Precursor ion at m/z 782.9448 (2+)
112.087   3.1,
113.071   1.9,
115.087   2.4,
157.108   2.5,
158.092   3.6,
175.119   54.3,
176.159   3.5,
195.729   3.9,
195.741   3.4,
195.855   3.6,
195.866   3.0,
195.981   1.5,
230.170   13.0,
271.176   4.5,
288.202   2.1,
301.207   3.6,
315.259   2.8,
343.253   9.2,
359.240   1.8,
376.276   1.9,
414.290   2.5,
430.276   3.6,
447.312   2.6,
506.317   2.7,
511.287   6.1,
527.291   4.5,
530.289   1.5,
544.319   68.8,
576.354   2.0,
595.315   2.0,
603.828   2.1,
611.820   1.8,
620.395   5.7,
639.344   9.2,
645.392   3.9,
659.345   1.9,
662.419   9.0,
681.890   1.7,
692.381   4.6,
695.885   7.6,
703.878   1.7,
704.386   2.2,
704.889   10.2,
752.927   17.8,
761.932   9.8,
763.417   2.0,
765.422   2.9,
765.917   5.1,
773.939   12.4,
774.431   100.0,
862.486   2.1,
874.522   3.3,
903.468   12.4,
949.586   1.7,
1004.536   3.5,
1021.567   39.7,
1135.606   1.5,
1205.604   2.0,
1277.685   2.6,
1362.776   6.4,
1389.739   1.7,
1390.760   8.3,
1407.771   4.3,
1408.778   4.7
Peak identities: 175.12: y1+, 288.20: y2+, 359.24: y3+, 430.28: y4+, 544.32: y5+, 659.35: y6+, 903.47: y8+, 530.29: y9++, 611.82: y10++, 343.25: b1+, 506.32: b2+, 662.42: b3+, 1021.57: b6+, 511.29: b6++, 1135.61: b7+, 603.83: b8++, 1277.69: b9+, 639.34: b9++, 1390.76: b10+, 695.89: b10++, 157.11: y1-H2O+, 158.09: y1-NH3+, 271.18: y2-NH3+, 527.29: y5-NH3+, 1205.60: y10-NH3+, 645.39: b3-NH3+, 1004.54: b6-NH3+, 595.32: b8-NH3++, 315.26: a1+, 1362.78: a10+, 773.94: precursor-H2O++, 774.43: precursor-NH3++, 112.09: immonium R-NH3, 230.17: tag ion
Candidate: [TMT6plex]-LYRPFDNAALR 0.99
PTMs: a TMT 6/10/11-plex tag on the N-terminus; Molecular formula: C69[13C]4H114N19[15N]O18; Calculated monoisotopic mass: 1563.8725 Da; Cleavages seen: 9 of 10; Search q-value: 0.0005; Organism: Oceanidesulfovibrio marinus; Neutral mass: 1563.875 Da; Stretches of unproven order: P4-F5

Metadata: Species of origin: Oceanidesulfovibrio marinus. Digestion was done with trypsin. Acquisition details: instrument Q Exactive Plus, fragmentation HCD.